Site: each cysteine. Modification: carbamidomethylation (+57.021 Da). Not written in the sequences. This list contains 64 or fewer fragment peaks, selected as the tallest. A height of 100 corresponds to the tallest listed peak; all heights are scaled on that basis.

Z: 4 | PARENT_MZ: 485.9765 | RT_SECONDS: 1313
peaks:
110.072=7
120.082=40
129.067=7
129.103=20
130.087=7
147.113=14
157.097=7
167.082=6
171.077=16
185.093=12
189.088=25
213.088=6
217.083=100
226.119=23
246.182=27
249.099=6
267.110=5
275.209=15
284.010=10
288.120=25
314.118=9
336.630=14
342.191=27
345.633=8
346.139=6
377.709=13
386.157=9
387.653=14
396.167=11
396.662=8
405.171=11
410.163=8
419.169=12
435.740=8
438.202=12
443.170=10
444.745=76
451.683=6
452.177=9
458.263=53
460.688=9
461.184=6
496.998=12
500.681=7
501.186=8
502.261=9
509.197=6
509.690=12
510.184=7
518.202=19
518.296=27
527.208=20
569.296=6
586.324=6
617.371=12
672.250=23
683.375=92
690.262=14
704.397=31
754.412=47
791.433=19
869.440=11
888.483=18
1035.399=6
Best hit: EHHN[Deamidated]GNFTDPSSVNEKK, fair; alternatively EHHNGN[Deamidated]FTDPSSVNEKK, speculative
These differ only in where the modification sits.
Source protein: Vacuole membrane protein 1 (VMP1, Q96GC9)
Protein's organism: Homo sapiens
Precursor neutral mass: 1939.877 Da
Labelled peaks (top candidate):
mz,ion
110.072,imm H
120.082,imm F
129.103,y1-H2O
130.087,y1-NH3
147.113,y1
249.099,b2-H2O
267.110,b2
275.209,y2
336.630,b6-H2O++
345.633,b6++
386.157,b3-H2O
410.163,b7-H2O++
419.169,b7++
435.740,y8-H2O++
444.745,y8++
460.688,b8-H2O++
461.184,b8-NH3++
501.186,b4-H2O
502.261,y9++
518.202,b9-H2O++
518.296,y4
527.208,b9++
617.371,y5
672.250,b6-H2O
690.262,b6
704.397,y6
791.433,y7
888.483,y8
1035.399,b9-H2O

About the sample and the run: Sample organism: Homo sapiens. Protease: trypsin. Spectra were acquired by HCD fragmentation.